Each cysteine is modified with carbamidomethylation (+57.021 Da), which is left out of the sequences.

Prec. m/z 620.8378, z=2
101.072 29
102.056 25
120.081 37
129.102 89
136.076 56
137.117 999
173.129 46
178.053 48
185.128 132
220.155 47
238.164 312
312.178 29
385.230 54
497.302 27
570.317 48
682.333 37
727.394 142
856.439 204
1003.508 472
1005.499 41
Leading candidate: TK(+8)FETEQALR(+10) 0.99
Precursor mass error: +2.6 ppm
Share of listed intensity explained: 53%
Measured neutral mass: 1239.661 Da
Annotated peaks:
101.072 29 Q immonium
102.056 25 E immonium
120.081 37 F immonium
129.102 89 unknown
136.076 56 unknown
137.117 999 unknown
173.129 46 unknown
178.053 48 unknown
185.128 132 y1
220.155 47 b2-H2O
238.164 312 b2
312.178 29 unknown
385.230 54 b3
497.302 27 y4
570.317 48 y9(2+)
682.333 37 unknown
727.394 142 y6
856.439 204 y7
1003.508 472 y8
1005.499 41 unknown

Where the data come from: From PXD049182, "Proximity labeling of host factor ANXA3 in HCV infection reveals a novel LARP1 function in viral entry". The sample: organism: Homo sapiens; hepatitis C virus; strain: Huh7.5; material: cell lysate streptavidin pull-down; extract: biotinylated proteins, streptavidin enrichment, in-gel trypsin digest. Digest: trypsin. Peptides were fragmented with HCD and the spectra were recorded on Q Exactive.